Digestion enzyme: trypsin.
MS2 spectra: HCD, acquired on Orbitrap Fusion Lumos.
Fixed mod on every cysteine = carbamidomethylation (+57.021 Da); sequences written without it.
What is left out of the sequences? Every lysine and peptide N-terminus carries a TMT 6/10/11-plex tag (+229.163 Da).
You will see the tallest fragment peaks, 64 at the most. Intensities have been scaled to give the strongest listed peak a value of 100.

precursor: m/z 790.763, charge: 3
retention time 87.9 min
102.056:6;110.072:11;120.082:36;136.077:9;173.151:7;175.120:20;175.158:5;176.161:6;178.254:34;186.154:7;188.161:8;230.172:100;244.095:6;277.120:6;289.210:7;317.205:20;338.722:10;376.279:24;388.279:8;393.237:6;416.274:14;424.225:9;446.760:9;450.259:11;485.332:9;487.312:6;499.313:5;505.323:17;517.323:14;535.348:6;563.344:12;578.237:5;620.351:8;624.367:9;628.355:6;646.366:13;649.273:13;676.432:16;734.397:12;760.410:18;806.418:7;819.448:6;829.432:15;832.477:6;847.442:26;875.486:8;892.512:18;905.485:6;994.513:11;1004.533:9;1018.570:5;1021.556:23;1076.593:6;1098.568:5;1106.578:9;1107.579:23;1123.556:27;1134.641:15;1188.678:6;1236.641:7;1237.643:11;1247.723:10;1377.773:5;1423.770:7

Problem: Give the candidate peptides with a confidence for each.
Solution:
  SVTENSFELIESESGKR 99%

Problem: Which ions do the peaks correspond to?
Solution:
175.120 y1
676.432 y4
338.722 y4++
892.512 y6
446.760 y6++
1021.556 y7
1134.641 y8
1247.723 y9
624.367 y9++
317.205 b1
416.274 b2
517.323 b3
646.366 b4
760.410 b5
847.442 b6
994.513 b7
1123.556 b8
1236.641 b9
875.486 y6-NH3
1004.533 y7-NH3
499.313 b3-H2O
628.355 b4-H2O
829.432 b6-H2O
289.210 a1
388.279 a2
819.448 a6
244.095 int. EN
277.120 int. FE
102.056 Imm-E
120.082 Imm-F
230.172 whole tag
1237.643 b9 M+1

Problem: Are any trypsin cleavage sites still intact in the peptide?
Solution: Missed cleavages: 1; C-terminal to K16.